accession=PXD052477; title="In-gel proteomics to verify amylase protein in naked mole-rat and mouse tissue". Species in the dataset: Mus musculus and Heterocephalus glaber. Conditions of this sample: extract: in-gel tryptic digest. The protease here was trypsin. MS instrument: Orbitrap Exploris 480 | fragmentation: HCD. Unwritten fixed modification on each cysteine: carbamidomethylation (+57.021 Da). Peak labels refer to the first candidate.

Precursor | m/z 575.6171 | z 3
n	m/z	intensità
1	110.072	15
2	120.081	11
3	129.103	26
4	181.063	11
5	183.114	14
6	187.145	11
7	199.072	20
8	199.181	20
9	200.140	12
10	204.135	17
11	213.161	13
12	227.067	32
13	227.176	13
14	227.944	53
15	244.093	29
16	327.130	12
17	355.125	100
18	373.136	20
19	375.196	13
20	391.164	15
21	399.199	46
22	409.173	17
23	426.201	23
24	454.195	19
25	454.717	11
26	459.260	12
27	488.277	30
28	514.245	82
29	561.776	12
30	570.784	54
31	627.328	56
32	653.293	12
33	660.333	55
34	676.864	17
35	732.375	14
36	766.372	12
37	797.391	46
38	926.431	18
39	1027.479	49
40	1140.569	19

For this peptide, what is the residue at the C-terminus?
K, that is, lysine.

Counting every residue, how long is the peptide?
16 residues.

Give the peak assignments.
m/z 355.125: b3-H2O
m/z 514.245: y10++
m/z 627.328: y12++
m/z 660.333: y7
m/z 570.784: y11++
m/z 1027.479: y10
m/z 797.391: y8
m/z 399.199: y8++
m/z 227.067: b2-H2O
m/z 488.277: y5
m/z 244.093: int(DQ)
m/z 129.103: y1-H2O
m/z 199.181: int(LI-CO)
m/z 373.136: b3
m/z 454.195: b4-H2O
m/z 1140.569: y11
m/z 926.431: y9
m/z 204.135: y2
m/z 676.864: y13++
m/z 110.072: imm H
m/z 732.375: y14-NH3++
m/z 375.196: y4
m/z 213.161: int(VL)
m/z 227.176: int(LI)
m/z 561.776: b10++
m/z 454.717: y9-H2O++

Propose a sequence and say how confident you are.
#1 EDQVLITEHGDLGNGK - 90%